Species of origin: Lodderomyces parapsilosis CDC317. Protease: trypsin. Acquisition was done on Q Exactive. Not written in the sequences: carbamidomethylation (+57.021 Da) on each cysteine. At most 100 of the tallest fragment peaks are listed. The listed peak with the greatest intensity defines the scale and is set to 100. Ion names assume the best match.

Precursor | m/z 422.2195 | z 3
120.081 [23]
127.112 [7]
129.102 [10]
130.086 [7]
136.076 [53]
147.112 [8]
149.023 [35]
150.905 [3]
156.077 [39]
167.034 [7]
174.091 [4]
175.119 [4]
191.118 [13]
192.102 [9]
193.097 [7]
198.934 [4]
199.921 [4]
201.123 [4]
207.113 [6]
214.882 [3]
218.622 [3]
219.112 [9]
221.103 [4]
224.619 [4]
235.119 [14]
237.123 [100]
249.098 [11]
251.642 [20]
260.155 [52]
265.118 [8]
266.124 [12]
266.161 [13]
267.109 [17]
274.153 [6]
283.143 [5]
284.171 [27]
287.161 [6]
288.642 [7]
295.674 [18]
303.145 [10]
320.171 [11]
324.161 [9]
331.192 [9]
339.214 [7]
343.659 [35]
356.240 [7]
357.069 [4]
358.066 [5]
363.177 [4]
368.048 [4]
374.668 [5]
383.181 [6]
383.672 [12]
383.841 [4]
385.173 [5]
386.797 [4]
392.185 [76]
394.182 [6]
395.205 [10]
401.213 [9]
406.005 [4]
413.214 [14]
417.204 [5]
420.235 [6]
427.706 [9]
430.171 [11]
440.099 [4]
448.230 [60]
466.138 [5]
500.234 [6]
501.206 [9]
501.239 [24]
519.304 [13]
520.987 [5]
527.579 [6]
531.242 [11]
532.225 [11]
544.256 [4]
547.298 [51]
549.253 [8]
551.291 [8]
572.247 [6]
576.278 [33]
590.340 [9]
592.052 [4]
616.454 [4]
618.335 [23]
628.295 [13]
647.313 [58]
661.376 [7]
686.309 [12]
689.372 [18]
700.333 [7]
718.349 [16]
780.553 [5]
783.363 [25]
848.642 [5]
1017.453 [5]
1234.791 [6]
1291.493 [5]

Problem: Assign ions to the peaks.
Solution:
129.102: y1-H2O
130.086: y1-NH3
136.076: imm(Y)
147.112: y1
207.113: y3²⁺
224.619: b3²⁺
266.161: y2-H2O
274.153: b4²⁺
284.171: y2
288.642: y4²⁺
303.145: b2-NH3
320.171: b2
324.161: y5²⁺
395.205: y3-H2O
413.214: y3
420.235: a3
430.171: int YEH
448.230: b3
501.206: int AYEH
519.304: a4
547.298: b4
551.291: y9²⁺
576.278: y4
590.340: a5
618.335: b5
647.313: y5
661.376: a6
689.372: b6
700.333: y6-H2O
718.349: y6

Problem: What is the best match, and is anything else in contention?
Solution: YRQVAAYEHK
P(correct): 99%